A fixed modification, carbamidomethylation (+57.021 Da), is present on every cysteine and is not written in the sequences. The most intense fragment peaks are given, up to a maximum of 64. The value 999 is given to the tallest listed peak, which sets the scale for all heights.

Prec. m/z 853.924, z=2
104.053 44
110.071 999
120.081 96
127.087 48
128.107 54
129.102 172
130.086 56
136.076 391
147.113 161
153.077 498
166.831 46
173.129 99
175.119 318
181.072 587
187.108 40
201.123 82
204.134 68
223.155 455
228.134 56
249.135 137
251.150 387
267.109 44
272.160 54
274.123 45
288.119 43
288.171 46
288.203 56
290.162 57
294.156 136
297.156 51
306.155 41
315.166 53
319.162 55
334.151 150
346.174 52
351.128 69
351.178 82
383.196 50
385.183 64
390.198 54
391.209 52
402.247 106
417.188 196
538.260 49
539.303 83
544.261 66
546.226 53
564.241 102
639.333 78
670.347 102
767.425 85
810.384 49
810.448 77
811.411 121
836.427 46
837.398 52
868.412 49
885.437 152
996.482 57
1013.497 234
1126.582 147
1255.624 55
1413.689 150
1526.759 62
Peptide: (+43.01)-HLGTEIQNTMHNIR (almost certain, 99%)
PTMs: carbamylation on the N-terminus; Formula: C70H115N25O23S; Calculated monoisotopic mass: 1705.8318 Da; Matched intensity: 48%; Bonds covered: 12 of 13; Source protein: TBC1 domain family member 2A (TBC1D2, Q9BYX2); Location: 210-223; Taxon: Homo sapiens; Order not shown by the fragments: N8-T9
Annotation: {"104.05": "imm M", "110.07": "imm H", "153.08": "a1", "175.12": "y1", "181.07": "b1", "228.13": "NI internal", "272.16": "LGT internal", "288.12": "GTE internal", "288.20": "y2", "294.16": "b2", "351.18": "b3", "402.25": "y3", "539.30": "y4", "670.35": "y5", "868.41": "y7-NH3", "885.44": "y7", "1013.50": "y8", "1126.58": "y9", "1255.62": "y10", "1413.69": "y12"}

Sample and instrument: Source species: Homo sapiens. Experimental condition: clinical group: histologically normal; time: adult; material: monocytes; extract: basic reversed-phase peptide fractionation; method: basic reversed-phase fractionation, LTQ Orbitrap Velos; fraction: 10. The sample was digested using trypsin. Method used for fragmentation: HCD.